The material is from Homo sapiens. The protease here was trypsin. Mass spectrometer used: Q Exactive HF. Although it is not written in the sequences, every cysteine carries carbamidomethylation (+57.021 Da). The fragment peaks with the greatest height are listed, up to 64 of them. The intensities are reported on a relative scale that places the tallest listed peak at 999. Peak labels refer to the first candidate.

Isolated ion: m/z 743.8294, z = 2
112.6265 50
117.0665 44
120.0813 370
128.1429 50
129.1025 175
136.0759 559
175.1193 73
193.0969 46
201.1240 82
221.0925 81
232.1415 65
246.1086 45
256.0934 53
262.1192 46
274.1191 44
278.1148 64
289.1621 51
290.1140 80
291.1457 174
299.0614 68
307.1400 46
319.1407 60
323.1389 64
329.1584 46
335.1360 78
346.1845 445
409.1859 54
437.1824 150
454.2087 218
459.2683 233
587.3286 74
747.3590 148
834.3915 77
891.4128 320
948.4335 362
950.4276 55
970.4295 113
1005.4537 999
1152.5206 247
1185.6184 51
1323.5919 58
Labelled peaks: y1 = 175.1193, y2 = 232.1415, y3 = 289.1621, y4 = 346.1845, y5 = 459.2683, y6 = 587.3286, y7 = 747.3590, y8 = 834.3915, y9 = 891.4128, y10 = 948.4335, y11 = 1005.4537, y12 = 1152.5206, y15 = 1323.5919, b2 = 221.0925, b3 = 278.1148, b4 = 335.1360, y4-17 = 329.1584, y8-17^2+ = 409.1859, a2 = 193.0969, a4 = 307.1400, int. GGF = 262.1192, int. GGGF = 319.1407, F immonium = 120.0813, Y immonium = 136.0759
Best candidate: YGGGFGGGSCQLGGGR (0.99)
Mods: only the fixed ones
Molecular formula: C61H91N21O21S
Error: +1.6 ppm
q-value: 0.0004
Protein: Keratin, type I cytoskeletal 13 (KRT13, P13646)
Species: Homo sapiens
Observed mass: 1485.644 Da
Peptide ends: one end was not made by the enzyme